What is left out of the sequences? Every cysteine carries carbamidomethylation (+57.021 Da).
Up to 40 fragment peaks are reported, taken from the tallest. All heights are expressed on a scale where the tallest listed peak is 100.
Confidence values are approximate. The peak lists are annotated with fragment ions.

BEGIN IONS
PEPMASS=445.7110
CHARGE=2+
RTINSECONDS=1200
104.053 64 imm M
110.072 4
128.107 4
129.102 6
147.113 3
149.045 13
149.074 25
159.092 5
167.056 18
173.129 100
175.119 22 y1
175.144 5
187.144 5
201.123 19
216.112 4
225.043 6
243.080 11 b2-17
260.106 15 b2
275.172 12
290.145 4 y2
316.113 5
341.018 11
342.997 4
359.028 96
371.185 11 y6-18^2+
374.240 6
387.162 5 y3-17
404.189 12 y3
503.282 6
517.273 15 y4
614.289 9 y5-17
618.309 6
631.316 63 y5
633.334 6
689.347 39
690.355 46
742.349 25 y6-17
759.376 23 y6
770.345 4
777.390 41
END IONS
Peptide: MQNLNDR
P(correct): 99%
Modifications: none
Molecular formula: C34H59N13O13S
Calculated mass: 889.4076 Da
Precursor mass error: -0.2 ppm
Bonds covered: 6 of 6
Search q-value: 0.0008

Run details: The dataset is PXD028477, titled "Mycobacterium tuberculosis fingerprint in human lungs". The study's record names Homo sapiens and Mycobacterium tuberculosis H37Rv. Sample conditions: material: exhaled breath condensate; extract: total protein, trypsin digest. The digest was prepared with trypsin. Measurements were performed with Q Exactive HF-X as the instrument.